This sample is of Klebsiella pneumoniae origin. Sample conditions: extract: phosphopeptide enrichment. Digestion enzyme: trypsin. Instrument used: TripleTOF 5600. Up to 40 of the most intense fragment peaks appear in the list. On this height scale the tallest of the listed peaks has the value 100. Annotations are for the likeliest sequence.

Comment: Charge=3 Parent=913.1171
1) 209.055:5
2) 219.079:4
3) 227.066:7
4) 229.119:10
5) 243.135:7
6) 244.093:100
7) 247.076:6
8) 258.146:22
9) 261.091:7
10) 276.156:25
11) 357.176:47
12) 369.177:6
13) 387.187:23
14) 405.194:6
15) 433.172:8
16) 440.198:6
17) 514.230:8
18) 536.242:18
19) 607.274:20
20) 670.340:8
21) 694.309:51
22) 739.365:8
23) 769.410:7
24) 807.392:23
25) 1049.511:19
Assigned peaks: y2 +EK at 276.156, y3 +E at 405.194, y4 +M at 536.242, y5 +A at 607.274, y6 +S at 694.309, y7 +I at 807.392, y9 +EL at 1049.511, b2 +DQ at 244.093, b3 +I at 357.176, b6 +IEA at 670.340, b7 +V at 769.410, y2-H2O at 258.146, y3-H2O at 387.187, b2-NH3 at 227.066, int. MS at 219.079, int. VE at 229.119, int. IE at 243.135, int. MD at 247.076, int. ME at 261.091, int. SVMD at 433.172
Candidate sequences:
#1 DQIIEAVSAMSVMDVVELISAMEEK | 90%
PTMs: none
Molecular formula: C116H197N27O42S3
Explained intensity: 93%
Backbone bonds with an ion: 11 of 24
From protein: Large ribosomal subunit protein bL12 (rplL, A6TGN9)
Residues: 6-30
Species: Klebsiella pneumoniae
Residues the ladder does not order: D1-Q2, I4-A6, S8-V16, E17-L18, E24-K25